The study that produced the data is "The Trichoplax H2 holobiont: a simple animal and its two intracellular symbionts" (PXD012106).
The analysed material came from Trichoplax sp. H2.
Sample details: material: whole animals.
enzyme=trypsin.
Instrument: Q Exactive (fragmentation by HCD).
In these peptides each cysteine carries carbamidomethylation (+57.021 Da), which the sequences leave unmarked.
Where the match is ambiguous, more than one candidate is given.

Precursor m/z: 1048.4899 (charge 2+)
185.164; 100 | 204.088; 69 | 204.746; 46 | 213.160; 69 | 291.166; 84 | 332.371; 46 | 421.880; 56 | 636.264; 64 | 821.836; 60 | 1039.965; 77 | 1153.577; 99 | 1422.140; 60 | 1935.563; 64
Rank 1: VIEEQDDNPDFFKDLGSK
Reliability: 0.60
What each peak is: 185.16 -> a2; 213.16 -> b2; 291.17 -> y3; 1039.97 -> prec-NH3^2+; 1153.58 -> y10